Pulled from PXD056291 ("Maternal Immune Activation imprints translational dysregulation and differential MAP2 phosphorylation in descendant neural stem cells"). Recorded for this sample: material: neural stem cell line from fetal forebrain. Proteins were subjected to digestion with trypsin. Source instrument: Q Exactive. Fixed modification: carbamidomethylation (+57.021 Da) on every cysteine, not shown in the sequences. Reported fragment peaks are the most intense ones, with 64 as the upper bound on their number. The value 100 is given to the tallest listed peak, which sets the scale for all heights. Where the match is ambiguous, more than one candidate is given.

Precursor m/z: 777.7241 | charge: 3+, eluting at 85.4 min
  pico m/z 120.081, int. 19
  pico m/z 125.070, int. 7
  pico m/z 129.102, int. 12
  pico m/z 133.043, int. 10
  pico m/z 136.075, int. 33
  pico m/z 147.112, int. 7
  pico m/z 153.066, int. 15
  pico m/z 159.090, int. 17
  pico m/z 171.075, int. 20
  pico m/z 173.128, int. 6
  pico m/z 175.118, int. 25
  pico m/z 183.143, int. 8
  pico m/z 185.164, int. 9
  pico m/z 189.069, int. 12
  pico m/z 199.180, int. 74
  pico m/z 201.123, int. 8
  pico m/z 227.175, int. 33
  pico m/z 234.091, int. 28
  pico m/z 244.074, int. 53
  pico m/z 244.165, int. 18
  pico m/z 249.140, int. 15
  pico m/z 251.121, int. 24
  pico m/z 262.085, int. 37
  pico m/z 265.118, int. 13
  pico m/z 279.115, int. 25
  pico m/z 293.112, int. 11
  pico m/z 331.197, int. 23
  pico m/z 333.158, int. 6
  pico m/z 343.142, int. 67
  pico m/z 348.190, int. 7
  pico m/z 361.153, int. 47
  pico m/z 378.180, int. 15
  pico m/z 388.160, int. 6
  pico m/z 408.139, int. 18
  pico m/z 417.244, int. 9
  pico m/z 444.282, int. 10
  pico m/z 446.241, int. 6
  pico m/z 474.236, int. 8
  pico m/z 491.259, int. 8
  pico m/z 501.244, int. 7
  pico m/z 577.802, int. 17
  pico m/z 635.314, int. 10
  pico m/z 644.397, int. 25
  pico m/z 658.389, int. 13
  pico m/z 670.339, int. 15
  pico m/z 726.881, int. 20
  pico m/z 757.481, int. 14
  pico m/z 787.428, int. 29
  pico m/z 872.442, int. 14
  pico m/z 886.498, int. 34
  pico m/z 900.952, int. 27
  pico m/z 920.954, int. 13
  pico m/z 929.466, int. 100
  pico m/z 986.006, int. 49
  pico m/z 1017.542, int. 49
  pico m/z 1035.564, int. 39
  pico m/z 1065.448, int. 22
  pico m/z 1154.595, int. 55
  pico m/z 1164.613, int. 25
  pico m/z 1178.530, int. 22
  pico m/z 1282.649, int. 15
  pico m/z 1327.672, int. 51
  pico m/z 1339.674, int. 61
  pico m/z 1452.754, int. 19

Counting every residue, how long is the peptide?
Residues: 21.

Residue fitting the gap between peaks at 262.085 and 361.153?
The difference is 99.068, which corresponds to valine (V), residue mass 99.068.

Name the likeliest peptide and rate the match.
* CTVIGGSGFLGQHMVEQLLER 99%

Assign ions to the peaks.
imm(F) 120.081, a1 133.043, int(TV-CO) 173.128, y1 175.118, int(LL-CO) 199.180, int(TV) 201.123, int(LL) 227.175, a2 234.091, b2-H2O 244.074, b2 262.085, a3 333.158, b3-H2O 343.142, b3 361.153, y3 417.244, a4 446.241, b4 474.236, y9²⁺ 577.802, y5 658.389, y11²⁺ 670.339, y12²⁺ 726.881, y6 787.428, y15²⁺ 872.442, y7 886.498, y16²⁺ 900.952, y17-NH3²⁺ 920.954, y17²⁺ 929.466, y18²⁺ 986.006, y8 1017.542, y9 1154.595, y10 1282.649, y11 1339.674, y12 1452.754

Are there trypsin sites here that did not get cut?
No missed cleavages.

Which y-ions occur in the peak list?
y1, y3, y5, y6, y7, y8, y9, y10, y11, y12, y15, y16, y17 and y18.

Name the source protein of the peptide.
Sterol-4-alpha-carboxylate 3-dehydrogenase, decarboxylating (Nsdhl, Q9R1J0), residues 29 to 49.

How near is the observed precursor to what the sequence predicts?
Expected m/z 777.7243; deviation -0.3 ppm.